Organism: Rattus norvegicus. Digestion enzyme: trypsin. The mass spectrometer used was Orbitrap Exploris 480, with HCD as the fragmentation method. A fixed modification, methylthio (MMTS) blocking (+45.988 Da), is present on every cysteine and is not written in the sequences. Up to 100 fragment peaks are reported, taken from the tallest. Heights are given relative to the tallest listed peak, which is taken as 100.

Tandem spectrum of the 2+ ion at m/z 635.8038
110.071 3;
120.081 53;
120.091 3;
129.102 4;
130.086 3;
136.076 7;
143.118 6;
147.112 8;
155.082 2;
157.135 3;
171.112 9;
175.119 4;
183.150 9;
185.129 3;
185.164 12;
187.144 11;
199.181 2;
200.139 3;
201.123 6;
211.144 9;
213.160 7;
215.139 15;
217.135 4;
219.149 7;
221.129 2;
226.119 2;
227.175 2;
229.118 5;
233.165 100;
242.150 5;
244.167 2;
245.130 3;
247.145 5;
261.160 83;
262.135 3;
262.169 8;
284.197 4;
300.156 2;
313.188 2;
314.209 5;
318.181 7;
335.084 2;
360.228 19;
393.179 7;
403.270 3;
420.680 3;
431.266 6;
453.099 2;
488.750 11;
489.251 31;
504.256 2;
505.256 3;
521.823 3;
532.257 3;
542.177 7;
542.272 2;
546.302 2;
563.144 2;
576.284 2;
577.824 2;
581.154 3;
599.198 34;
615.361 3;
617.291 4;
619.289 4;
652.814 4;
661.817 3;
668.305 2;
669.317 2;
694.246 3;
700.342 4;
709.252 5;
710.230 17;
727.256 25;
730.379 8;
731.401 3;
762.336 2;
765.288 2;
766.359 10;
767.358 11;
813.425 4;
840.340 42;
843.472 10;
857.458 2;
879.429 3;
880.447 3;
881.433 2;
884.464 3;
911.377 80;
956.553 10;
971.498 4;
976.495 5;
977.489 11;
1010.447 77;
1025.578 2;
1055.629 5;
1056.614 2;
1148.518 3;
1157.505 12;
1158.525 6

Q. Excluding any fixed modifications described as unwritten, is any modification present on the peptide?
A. No, nothing to report.

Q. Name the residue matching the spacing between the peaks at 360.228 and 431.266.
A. The step is 71.038; alanine (A) has residue mass 71.037 and matches it.

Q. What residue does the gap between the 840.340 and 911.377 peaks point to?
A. The spacing of 71.037 matches alanine (A), whose residue mass is 71.037.

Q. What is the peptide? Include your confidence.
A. LFVALQGCMDK [0.99]

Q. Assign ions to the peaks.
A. y1 = 147.11, y3 = 393.18, y4 = 542.18, y5 = 599.20, y6 = 727.26, y7 = 840.34, y8 = 911.38, y9 = 1010.45, y10 = 1157.51, b2 = 261.16, b3 = 360.23, b4 = 431.27, y1-H2O = 129.10, y1-NH3 = 130.09, y6-H2O = 709.25, y6-NH3 = 710.23, a2 = 233.17, a4 = 403.27, int VA-CO = 143.12, int AL-CO = 157.14, int VA = 171.11, int AL = 185.13, int FV-CO = 219.15, int LQ = 242.15, int FV = 247.15, int VAL = 284.20, int ALQ = 313.19, int FVA = 318.18, int QGC = 335.08, immonium F = 120.08

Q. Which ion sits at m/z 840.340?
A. The ion y7 accounts for m/z 840.340: the last 7 residues (LQGCMDK), charge 1+.